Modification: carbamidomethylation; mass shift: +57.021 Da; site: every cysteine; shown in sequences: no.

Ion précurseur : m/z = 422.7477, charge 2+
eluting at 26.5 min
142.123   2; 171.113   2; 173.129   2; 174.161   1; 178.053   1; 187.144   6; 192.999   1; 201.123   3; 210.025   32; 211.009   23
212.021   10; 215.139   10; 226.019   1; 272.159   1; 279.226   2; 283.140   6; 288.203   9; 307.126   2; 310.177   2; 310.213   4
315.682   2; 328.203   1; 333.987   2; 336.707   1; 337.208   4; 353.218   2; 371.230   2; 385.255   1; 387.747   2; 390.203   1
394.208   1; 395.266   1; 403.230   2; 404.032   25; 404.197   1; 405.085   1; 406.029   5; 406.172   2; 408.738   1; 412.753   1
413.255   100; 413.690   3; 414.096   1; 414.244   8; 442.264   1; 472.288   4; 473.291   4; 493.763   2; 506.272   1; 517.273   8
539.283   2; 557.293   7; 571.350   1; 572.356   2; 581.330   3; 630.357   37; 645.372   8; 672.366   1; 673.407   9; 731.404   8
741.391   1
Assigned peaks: y2 +LR = 288.203, y3 +D = 403.230, y4 +N = 517.273, y5 +L = 630.357, y5²⁺ = 315.682, y6 +T = 731.404, b2 +IT = 215.139, b4 +LN = 442.264, b5 +D = 557.293, b3-H2O = 310.213, b5-H2O = 539.283, a2 = 187.144
Proposed peptide: ITLNDLR [95%]
Formula: C36H65N11O12; Monoisotopic mass: 843.4814 Da; Precursor mass error: -0.7 ppm; Share of listed intensity explained: 24%; Bonds covered: 5 of 6; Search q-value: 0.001; Measured neutral mass: 843.481 Da; Stretches of unproven order: L6-R7

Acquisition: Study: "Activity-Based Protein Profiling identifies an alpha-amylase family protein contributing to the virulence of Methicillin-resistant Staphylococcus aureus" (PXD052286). The sample was taken from Staphylococcus aureus. The sample: strain: USA300 JE2; material: cells; medium: tryptic soy agar with 100 mM MgCl2; time: 24 h growth; extract: streptavidin enrichment of probe-labelled proteins. Proteolysis: trypsin. Instrument used: LTQ Orbitrap. Fragmentation used: CID.